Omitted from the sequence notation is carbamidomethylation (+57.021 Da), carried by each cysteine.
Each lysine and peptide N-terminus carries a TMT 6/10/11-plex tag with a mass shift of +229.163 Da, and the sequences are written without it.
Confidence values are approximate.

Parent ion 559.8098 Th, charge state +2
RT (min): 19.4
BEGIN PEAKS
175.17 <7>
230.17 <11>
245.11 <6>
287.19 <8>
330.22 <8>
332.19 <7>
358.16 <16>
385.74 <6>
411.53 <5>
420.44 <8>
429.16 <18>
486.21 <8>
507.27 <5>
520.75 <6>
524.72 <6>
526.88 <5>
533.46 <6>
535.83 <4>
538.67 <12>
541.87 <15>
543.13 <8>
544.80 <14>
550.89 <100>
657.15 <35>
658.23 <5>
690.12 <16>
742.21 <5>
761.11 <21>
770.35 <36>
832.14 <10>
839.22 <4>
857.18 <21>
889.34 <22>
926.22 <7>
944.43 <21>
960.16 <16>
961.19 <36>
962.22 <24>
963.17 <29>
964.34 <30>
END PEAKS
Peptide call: GAAGGNLSSR
ID confidence: 99%
Modified residues: only the fixed ones; Chemical formula: C42[13C]4H80N15[15N]O16; Theoretical neutral mass: 1117.6043 Da; Mass error: +0.7 ppm; Explained intensity: 59%; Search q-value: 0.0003; Species: Mus musculus
Assignments:
BEGIN PEAKS
175.17 <7> = y1
230.17 <11> = n/a
245.11 <6> = y2-17
287.19 <8> = b1
330.22 <8> = a2
332.19 <7> = y3-17
358.16 <16> = b2
385.74 <6> = n/a
411.53 <5> = n/a
420.44 <8> = n/a
429.16 <18> = b3
486.21 <8> = b4
507.27 <5> = n/a
520.75 <6> = n/a
524.72 <6> = n/a
526.88 <5> = n/a
533.46 <6> = n/a
535.83 <4> = n/a
538.67 <12> = n/a
541.87 <15> = n/a
543.13 <8> = b5
544.80 <14> = n/a
550.89 <100> = precursor-18^2
657.15 <35> = b6
658.23 <5> = b6 M+1
690.12 <16> = y7
742.21 <5> = a7
761.11 <21> = y8
770.35 <36> = b7
832.14 <10> = y9
839.22 <4> = b8-18
857.18 <21> = b8
889.34 <22> = n/a
926.22 <7> = b9-18
944.43 <21> = b9
960.16 <16> = n/a
961.19 <36> = n/a
962.22 <24> = n/a
963.17 <29> = n/a
964.34 <30> = n/a
END PEAKS

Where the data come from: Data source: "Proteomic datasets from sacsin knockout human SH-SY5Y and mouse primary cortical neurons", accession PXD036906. Source organism: Mus musculus. The sample was digested using trypsin. The peptide ions were fragmented by CID. Fragments were measured at unit resolution, so match them within 0.5 m/z.